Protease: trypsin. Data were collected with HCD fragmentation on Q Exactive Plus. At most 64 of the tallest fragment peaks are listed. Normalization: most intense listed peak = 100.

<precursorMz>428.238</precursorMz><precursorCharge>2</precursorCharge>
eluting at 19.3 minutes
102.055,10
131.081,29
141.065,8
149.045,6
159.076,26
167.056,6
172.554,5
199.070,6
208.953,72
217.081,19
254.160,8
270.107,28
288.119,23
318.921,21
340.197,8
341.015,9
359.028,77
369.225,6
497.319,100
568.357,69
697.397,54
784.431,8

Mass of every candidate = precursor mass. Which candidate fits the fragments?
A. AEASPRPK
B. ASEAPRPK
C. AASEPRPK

ASEAPRPK, candidate B.

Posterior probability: 99%
Peak labels:
| m/z | ion |
|---|---|
| 102.055 | imm E |
| 131.081 | a2 |
| 141.065 | b2-18 |
| 159.076 | b2 |
| 199.070 | internal SE-18 |
| 217.081 | internal SE |
| 254.160 | internal PR |
| 270.107 | b3-18 |
| 288.119 | b3 |
| 340.197 | y6-18^2+ |
| 497.319 | y4 |
| 568.357 | y5 |
| 697.397 | y6 |
| 784.431 | y7 |